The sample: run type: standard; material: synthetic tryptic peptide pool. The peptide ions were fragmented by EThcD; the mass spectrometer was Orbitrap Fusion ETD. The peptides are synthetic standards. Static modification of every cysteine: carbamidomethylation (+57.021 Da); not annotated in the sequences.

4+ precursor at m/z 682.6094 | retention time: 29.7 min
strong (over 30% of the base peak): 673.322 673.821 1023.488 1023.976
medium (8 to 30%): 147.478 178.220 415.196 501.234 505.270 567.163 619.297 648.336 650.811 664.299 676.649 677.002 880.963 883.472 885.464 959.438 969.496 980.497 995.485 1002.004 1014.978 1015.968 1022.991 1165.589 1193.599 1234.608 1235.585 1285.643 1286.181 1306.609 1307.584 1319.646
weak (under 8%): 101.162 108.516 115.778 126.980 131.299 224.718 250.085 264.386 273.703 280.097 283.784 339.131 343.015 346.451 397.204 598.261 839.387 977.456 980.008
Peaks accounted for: c9(2+) = 505.270 | c16(2+) = 880.963 | y8 = 883.472 | c18(2+) = 980.008 | c22(2+) = 1193.599 | c24(2+) = 1285.643
Candidates: {"VVTPSHHPHTPLPTNQTPCPLGAIR": "highly likely, 90%"}
Calculated monoisotopic mass: 2726.4075 Da | Precursor mass error: +0.4 ppm | Share of listed intensity explained: 13% | Bond coverage: 6 of 24 | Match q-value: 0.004 | Order not shown by the fragments: V1-H9, T10-Q16, C19-G22, A23-I24